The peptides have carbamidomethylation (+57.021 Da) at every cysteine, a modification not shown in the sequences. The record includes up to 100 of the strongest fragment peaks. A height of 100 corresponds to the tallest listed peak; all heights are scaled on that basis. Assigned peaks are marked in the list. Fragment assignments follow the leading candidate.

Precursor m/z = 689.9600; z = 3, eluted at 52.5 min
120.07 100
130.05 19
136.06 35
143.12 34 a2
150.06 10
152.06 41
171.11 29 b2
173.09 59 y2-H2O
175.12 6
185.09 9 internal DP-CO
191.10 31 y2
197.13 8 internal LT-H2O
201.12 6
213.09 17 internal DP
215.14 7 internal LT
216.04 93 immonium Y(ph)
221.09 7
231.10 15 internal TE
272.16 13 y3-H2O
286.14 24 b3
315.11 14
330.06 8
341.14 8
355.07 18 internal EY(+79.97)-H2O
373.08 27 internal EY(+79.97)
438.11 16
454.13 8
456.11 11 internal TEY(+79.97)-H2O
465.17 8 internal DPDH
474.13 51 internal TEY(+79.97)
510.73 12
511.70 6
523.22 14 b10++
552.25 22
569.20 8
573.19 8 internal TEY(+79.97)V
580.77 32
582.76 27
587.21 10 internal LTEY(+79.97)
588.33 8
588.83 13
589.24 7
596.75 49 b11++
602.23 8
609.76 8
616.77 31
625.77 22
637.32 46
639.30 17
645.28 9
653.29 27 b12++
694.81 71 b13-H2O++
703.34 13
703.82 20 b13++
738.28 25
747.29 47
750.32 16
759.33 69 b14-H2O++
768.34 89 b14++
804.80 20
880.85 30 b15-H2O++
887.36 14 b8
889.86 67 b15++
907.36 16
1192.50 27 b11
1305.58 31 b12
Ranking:
- VADPDHDHTGFLTEY(+79.97)VAT: likely
- VADPDHDHTGFLT(+79.97)EYVAT: unlikely
The fragments leave the site open.
Protein's organism: Homo sapiens; Precursor neutral mass: 2066.858 Da

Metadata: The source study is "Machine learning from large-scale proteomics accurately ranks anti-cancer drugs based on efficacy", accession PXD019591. Organism(s): Homo sapiens. Recorded for this sample: material: cancer cell line. The sample was digested using trypsin. MS used: Q Exactive Plus.